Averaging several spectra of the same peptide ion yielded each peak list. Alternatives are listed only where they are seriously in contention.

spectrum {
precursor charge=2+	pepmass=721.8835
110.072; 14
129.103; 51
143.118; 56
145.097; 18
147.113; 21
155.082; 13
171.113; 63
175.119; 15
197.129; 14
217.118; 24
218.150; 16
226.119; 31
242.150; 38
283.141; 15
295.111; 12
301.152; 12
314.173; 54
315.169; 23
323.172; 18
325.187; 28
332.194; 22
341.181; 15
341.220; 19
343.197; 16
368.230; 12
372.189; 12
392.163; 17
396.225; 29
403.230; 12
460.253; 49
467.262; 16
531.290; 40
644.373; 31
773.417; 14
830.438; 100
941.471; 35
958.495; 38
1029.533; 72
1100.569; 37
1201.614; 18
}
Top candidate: GIATAAQGELAGANAK
P(correct): 0.99
Lower-ranked matches: none found
Modifications: none | Theoretical neutral mass: 1441.7525 Da | Intensity explained: 78% | Bond coverage: 14 of 15
Matched peaks:
830.438 y9
1029.533 y11
171.113 b2
143.118 a2
314.173 ELA internal
129.103 y1-18
460.253 y5
531.290 y6
958.495 y10
242.150 b3
1100.569 y12
941.471 y10-17
644.373 y7
396.225 b5-18
325.187 b4-18
315.169 y3-17
332.194 y3
147.113 y1
1201.614 y13
467.262 b6-18
218.150 y2
343.197 b4
773.417 y8
372.189 TAAQ internal
403.230 y4

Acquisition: Sample source (organism): Escherichia coli. MS2 fragmentation method: HCD.